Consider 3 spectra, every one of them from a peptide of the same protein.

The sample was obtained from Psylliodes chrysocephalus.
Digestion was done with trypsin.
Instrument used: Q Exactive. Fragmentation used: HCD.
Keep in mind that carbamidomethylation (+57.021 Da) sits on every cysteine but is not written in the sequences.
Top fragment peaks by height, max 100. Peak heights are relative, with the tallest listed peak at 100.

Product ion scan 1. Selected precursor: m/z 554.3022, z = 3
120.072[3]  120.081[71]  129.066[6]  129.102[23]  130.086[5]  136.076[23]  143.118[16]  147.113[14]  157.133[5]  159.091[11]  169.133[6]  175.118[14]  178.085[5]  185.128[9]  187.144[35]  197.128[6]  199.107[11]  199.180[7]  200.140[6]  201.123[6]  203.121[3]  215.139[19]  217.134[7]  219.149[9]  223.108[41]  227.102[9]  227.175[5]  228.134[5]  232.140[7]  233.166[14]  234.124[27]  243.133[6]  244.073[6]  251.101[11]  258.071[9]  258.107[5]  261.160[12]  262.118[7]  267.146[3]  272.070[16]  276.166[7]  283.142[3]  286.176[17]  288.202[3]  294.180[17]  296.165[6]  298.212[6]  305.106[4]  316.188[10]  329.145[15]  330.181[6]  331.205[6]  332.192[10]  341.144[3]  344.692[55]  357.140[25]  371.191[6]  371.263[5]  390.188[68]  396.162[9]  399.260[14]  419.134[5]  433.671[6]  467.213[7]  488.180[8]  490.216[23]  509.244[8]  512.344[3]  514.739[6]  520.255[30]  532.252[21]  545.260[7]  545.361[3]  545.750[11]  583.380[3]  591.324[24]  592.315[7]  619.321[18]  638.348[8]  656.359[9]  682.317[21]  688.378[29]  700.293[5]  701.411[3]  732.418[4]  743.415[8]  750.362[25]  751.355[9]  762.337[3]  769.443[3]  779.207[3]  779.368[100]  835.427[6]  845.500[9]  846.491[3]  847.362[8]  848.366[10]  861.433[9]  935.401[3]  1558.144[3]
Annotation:
136.08 immonium Y
175.12 y1
187.14 a2
197.13 b2-H2O
215.14 b2
258.11 internal-AEG
276.17 y2
286.18 b3
298.21 internal-IAI
341.14 internal-PEN
371.19 internal-IAEG
371.26 a4
390.19 y6++
399.26 b4
512.34 b5
583.38 b6
682.32 y5
762.34 y6-NH3
769.44 b8
779.37 y6
Possible sequences:
- TIAIIAEGIPENYTR: 99%

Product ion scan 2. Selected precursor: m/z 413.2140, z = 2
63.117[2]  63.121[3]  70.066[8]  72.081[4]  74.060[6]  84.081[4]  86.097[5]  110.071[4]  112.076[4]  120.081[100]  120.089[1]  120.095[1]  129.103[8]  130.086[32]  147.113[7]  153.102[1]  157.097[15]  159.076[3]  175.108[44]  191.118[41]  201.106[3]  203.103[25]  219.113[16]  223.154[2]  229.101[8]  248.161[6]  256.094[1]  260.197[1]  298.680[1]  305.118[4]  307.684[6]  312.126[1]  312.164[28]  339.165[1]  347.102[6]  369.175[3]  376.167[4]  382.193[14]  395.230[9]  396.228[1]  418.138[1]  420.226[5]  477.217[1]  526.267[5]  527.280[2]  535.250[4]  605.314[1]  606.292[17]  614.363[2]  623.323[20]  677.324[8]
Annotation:
70.07 immonium P
74.06 a1
84.08 immonium K-NH3
120.08 immonium F
129.10 y1-H2O
130.09 y1-NH3
147.11 y1
175.11 a2
201.11 internal-PM-CO
203.10 b2
229.10 internal-PM
248.16 y2
312.16 y5++
376.17 internal-PMF
395.23 y3
477.22 internal-TPMF
526.27 y4
605.31 y5-H2O
606.29 y5-NH3
623.32 y5
Possible sequences:
- TTPMFTK: 99%

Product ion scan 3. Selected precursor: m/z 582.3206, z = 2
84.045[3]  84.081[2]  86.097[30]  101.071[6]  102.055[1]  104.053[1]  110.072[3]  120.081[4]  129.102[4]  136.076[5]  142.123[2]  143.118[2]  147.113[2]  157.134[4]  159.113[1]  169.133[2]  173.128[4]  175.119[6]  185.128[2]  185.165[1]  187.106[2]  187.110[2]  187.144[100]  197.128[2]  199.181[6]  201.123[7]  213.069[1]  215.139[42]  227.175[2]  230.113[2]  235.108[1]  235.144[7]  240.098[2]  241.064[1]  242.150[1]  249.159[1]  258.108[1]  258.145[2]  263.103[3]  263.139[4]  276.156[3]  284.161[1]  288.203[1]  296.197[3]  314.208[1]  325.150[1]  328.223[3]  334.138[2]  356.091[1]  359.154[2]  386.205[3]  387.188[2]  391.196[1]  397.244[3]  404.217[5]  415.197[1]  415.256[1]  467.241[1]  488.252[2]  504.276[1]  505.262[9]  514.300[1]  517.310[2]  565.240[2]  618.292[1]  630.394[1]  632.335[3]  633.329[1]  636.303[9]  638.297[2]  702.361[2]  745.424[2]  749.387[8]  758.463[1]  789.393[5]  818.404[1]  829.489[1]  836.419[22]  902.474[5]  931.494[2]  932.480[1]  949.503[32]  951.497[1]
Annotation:
84.05 immonium E-H2O
84.08 immonium K-NH3
86.10 immonium L/I
101.07 immonium Q
102.06 immonium E
104.05 immonium M
129.10 y1-H2O
147.11 y1
173.13 internal-LS-CO
187.14 a2
197.13 b2-H2O
199.18 internal-IL-CO
201.12 internal-LS
215.14 b2
227.18 internal-IL
230.11 internal-TQ
240.10 internal-QE-H2O
258.11 internal-QE
258.15 y2-H2O
276.16 y2
296.20 internal-ILS-H2O
314.21 internal-ILS
328.22 b3
359.15 internal-TQE
386.21 y3-H2O
387.19 y3-NH3
397.24 b4-H2O
404.22 y3
415.26 b4
505.26 y4
618.29 y5-H2O
636.30 y5
749.39 y6
818.40 y7-H2O
836.42 y7
931.49 y8-H2O
932.48 y8-NH3
949.50 y8
Possible sequences:
- TILSLMTQEK: 99%

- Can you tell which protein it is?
  ATP-citrate synthase (PSYICH_LOCUS3022, A0A9P0CK62).

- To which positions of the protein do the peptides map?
  TILSLMTQEK (321-330), TTPMFTK (487-493), TIAIIAEGIPENYTR (591-605).

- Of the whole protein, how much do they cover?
  32 of 1101 residues; coverage 3%.